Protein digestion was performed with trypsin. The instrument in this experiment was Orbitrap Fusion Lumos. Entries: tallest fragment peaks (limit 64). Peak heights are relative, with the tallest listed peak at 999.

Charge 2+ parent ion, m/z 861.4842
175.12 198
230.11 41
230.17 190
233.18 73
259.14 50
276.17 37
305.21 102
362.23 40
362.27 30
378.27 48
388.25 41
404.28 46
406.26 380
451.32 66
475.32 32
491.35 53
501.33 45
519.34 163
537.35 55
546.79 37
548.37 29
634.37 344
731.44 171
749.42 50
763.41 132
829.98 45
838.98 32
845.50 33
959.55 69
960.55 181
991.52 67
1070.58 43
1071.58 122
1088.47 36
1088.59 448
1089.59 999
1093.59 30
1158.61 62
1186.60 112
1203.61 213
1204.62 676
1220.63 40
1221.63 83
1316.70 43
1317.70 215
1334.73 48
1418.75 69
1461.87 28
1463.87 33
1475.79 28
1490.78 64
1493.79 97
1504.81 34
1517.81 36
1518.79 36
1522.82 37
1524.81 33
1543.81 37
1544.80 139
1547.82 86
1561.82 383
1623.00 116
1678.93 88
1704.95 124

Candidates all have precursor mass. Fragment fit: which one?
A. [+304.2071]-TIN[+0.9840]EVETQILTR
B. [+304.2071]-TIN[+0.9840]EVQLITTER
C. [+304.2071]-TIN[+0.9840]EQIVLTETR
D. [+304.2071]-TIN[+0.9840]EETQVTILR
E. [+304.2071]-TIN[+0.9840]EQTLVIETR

[+304.2071]-TIN[+0.9840]EVETQILTR, option A. In terms of matched b and y ions, the counts are 13 for A, 9 for B, 10 for C, 10 for D and 10 for E.

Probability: 0.99
Fragment ions: y1 = 175.12 | y2-NH3 = 259.14 | y2 = 276.17 | intact tag = 305.21 | a1 = 378.27 | b1 = 406.26 | a2 = 491.35 | b2-H2O = 501.33 | b2 = 519.34 | b3 = 634.37 | y6 = 731.44 | b4 = 763.41 | y8 = 959.55 | b6 = 991.52 | y9-H2O = 1070.58 | y9 = 1088.59 | y10 = 1203.61 | b8 = 1220.63 | y11 = 1316.70